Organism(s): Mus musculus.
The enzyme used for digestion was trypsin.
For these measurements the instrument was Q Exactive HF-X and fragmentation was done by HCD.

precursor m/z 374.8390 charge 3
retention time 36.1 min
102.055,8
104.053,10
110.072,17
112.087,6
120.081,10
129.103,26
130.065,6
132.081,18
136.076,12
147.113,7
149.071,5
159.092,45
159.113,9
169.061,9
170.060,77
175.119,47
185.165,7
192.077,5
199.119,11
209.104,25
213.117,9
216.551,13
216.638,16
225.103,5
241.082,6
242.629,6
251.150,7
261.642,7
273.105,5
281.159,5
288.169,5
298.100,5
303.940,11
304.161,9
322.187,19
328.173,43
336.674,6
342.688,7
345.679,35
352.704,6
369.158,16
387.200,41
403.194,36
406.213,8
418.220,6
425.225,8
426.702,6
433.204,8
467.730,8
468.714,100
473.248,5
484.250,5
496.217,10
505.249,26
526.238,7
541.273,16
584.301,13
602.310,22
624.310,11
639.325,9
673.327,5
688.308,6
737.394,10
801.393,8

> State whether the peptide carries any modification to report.
Nope.

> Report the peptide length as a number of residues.
A total of 8 residues.

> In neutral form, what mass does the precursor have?
1121.495 Da. Working: subtract the proton mass 1.00728 from the m/z, then multiply by 3.

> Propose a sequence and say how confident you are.
WMDEETRR, 99%

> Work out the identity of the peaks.
175.119 -> y(1), 216.638 -> y(3)^2, 281.159 -> y(4)^2, 345.679 -> y(5)^2, 403.194 -> y(6)^2, 468.714 -> y(7)^2, 673.327 -> y(5)-NH3, 336.674 -> y(5)-H2O^2, 387.200 -> internal ETR, 102.055 -> imm. E, 104.053 -> imm. M, 112.087 -> imm. R-NH3, 159.092 -> imm. W

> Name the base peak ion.
Assignment for m/z 468.714: y(7)^2, i.e. the last 7 residues (MDEETRR), charge 2+.